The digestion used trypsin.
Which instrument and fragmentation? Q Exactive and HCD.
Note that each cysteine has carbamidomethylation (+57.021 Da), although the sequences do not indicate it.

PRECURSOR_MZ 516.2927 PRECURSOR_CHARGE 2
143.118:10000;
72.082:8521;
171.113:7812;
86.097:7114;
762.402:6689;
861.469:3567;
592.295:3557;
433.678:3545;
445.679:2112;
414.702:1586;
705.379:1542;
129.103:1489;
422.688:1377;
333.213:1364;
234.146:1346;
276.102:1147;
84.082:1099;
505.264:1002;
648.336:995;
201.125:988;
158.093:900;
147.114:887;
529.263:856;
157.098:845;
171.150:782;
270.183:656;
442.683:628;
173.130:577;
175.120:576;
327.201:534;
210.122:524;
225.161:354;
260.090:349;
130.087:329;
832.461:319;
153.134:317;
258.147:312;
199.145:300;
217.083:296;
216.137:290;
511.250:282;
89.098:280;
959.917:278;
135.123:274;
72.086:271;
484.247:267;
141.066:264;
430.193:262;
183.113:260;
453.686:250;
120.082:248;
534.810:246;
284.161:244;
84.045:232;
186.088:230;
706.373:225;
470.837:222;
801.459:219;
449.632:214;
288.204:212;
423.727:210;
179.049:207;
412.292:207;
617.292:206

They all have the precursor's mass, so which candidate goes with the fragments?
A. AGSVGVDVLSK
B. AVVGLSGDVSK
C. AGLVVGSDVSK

Chosen: B (AVVGLSGDVSK).

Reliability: almost certain
Labelled peaks:
mz,ion
147.114,y1
234.146,y2
333.213,y3
505.264,y5
592.295,y6
705.379,y7
762.402,y8
861.469,y9
171.113,b2
270.183,b3
327.201,b4
129.103,y1-H2O
130.087,y1-NH3
216.137,y2-H2O
143.118,a2
157.098,internal VG
171.150,internal VV-CO
173.130,internal LS-CO
183.113,internal LS-H2O
199.145,internal VV
201.125,internal LS
258.147,internal GLS
260.090,internal SGD
72.082,Imm-V
84.082,Imm-K-NH3
86.097,Imm-L/I